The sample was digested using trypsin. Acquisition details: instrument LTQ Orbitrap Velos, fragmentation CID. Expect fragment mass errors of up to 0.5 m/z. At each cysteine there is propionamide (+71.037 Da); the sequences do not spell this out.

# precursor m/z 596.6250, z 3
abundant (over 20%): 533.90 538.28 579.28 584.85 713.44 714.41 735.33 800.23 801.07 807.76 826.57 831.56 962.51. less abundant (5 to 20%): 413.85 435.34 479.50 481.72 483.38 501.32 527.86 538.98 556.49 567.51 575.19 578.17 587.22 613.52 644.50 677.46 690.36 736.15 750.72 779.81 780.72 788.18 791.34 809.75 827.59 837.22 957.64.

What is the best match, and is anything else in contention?
VNSTVDSQMLDYFLR
ID confidence: 99%

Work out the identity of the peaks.
y3 = 435.34, y5 = 713.44, y6 = 826.57, y6++ = 413.85, y7 = 957.64, y7++ = 479.50, y10++ = 644.50, y13++ = 788.18, b5 = 501.32, b9 = 962.51, b9++ = 481.72, b10++ = 538.28, b12++ = 677.46, y5 isotope = 714.41, y6 isotope = 827.59

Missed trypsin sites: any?
None present.

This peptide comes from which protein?
Glutamine--tRNA ligase (glnS, Q188C8), residues 317 to 331.